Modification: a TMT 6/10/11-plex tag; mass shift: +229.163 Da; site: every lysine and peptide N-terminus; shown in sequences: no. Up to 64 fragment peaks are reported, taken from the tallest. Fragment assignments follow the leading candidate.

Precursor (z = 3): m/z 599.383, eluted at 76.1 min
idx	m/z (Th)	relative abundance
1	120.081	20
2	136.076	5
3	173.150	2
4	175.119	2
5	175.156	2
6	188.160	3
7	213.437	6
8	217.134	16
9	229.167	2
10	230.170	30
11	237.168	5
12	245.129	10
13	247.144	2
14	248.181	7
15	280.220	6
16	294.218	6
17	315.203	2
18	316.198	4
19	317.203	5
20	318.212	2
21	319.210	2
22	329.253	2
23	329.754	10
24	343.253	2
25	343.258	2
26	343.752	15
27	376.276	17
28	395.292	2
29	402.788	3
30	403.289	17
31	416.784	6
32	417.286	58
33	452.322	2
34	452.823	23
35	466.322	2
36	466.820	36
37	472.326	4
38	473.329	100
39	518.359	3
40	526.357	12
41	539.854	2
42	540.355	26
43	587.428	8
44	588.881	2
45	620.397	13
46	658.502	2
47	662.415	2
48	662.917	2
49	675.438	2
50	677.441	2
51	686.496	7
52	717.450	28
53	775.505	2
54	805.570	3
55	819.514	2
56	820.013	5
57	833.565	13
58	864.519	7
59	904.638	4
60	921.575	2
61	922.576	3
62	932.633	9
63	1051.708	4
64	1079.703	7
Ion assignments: y1 +K 376.276; y2 +P 473.329; y2^2+ 237.168; y3 +F 620.397; y4 +P 717.450; y5 +F 864.519; b1 +K 587.428; b1^2+ 294.218; b2 +V 686.496; b2^2+ 343.752; b3 +F 833.565; b3^2+ 417.286; b4 +V 932.633; b4^2+ 466.820; b5 +F 1079.703; b5^2+ 540.355; b6^2+ +P 588.881; b7^2+ +F 662.415; a2 658.502; a3 805.570; a4 904.638; a5 1051.708; internal FP-CO 217.134; internal FP 245.129; internal VF 247.144; immonium F 120.081; intact tag 230.170; b7^2+ iso1 662.917
Ranked matches:
1. KVFVFPFPK (0.99)
Modifications: only the fixed ones | Chemical formula: C83[13C]12H145N14[15N]3O16 | Calculated monoisotopic mass: 1795.1369 Da | Bond coverage: 8 of 8 | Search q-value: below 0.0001

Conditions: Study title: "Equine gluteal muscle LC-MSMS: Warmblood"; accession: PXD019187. Species sampled: Equus caballus. Experimental condition: strain: Warmblood; material: gluteus medius muscle; mixed groups: myofibrillar myopathy and control horses in one TMT10 set; extract: RIPA buffer protein extract, tryptic peptides. The peptides come from proteins digested with trypsin. MS/MS acquired on Q Exactive HF.